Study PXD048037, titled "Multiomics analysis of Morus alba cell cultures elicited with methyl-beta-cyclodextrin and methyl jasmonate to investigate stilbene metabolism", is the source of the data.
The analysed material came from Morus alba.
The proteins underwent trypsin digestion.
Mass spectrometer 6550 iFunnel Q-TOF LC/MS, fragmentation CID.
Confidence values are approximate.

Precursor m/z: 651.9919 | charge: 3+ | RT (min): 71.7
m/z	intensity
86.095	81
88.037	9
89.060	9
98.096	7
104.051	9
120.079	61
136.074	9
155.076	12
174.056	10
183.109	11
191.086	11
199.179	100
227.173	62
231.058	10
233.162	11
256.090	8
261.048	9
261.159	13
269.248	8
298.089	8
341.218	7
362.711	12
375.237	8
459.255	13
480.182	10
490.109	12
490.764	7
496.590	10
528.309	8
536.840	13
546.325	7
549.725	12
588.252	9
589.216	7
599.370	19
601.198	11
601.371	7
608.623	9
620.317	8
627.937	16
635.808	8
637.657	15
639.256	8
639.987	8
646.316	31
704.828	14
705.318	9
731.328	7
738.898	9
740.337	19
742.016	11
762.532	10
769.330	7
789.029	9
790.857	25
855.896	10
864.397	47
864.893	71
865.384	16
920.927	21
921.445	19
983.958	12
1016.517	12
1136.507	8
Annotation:
86.095: Imm-L/I
120.079: Imm-F
136.074: Imm-Y
199.179: a(2)
227.173: b(2)
261.159: y(3)
528.309: b(5)-H2O
546.325: b(5)
646.316: parent-NH3^3
704.828: y(12)^2
731.328: y(13)-H2O^2
740.337: y(13)^2
790.857: y(14)^2
855.896: y(15)-NH3^2
864.397: y(15)^2
864.893: y(15)^2+i
920.927: y(16)^2
Possible peptides:
#1 ILFTALC[Carbamidomethyl]HTDAYTWGGK (prob. 90%)
Elemental formula: C90H132N22O25S
Theoretical neutral mass: 1952.9455 Da
Precursor mass error: +4.3 ppm
Matched intensity: 55%
Backbone bonds with an ion: 6 of 16
Protein: S-(hydroxymethyl)glutathione dehydrogenase (L484_015899, W9QX22)
Location: 41-57
Residues the ladder does not order: L6-W14, G15-K17